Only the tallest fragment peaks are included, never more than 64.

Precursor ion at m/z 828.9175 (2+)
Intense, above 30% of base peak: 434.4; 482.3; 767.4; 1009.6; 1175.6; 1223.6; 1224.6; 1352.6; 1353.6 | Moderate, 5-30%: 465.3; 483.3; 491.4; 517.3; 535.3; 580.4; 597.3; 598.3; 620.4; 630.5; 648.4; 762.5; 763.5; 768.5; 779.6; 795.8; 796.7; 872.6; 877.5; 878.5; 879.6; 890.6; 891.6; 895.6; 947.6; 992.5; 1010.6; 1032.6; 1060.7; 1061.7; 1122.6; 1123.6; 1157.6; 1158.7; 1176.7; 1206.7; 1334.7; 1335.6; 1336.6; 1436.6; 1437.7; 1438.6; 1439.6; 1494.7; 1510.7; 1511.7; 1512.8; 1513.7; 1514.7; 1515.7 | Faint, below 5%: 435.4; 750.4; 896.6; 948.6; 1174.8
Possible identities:
- (+304.21)-ETLNQGLDFC(+57.02)R, probability 99%
Elemental formula: C63[13C]7H113N20[15N]O23S | Precursor error: -2.4 ppm | Explained intensity: 72% | Bond coverage: 8 of 10 | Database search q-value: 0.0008 | From protein: Lanosterol synthase (Lss, P48450) | Residues: 559-569 | Residues whose order the peaks leave open: F9-R11
Identified fragments: 434.4 b1+ | 435.4 b1+ isotope | 465.3 y3-NH3+ | 482.3 y3+ | 483.3 y3+ isotope | 517.3 b2-H2O+ | 535.3 b2+ | 580.4 y4-NH3+ | 597.3 y4+ | 598.3 y4+ isotope | 620.4 a3+ | 630.5 b3-H2O+ | 648.4 b3+ | 750.4 y6-NH3+ | 762.5 b4+ | 763.5 b4+ isotope | 767.4 y6+ | 768.5 y6+ isotope | 872.6 b5-H2O+ | 877.5 y7-H2O+ | 878.5 y7-NH3+ | 879.6 y7-NH3+ isotope | 890.6 b5+ | 891.6 b5+ isotope | 895.6 y7+ | 896.6 y7+ isotope | 947.6 b6+ | 948.6 b6+ isotope | 992.5 y8-NH3+ | 1009.6 y8+ | 1010.6 y8+ isotope | 1032.6 a7+ | 1060.7 b7+ | 1061.7 b7+ isotope | 1122.6 y9+ | 1123.6 y9+ isotope | 1157.6 b8-H2O+ | 1158.7 b8-NH3+ | 1175.6 b8+ | 1176.7 b8+ isotope | 1223.6 y10+ | 1224.6 y10+ isotope

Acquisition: This one is from Rattus rattus. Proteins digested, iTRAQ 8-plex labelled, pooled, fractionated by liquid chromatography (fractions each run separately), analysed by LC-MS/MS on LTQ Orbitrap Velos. Conditions of this sample: material: INS-1E insulinoma cells; strain: INS-1E. Digest: trypsin. Instrument and fragmentation method: LTQ Orbitrap Velos, CID. Fragment m/z values are accurate only to about 0.5.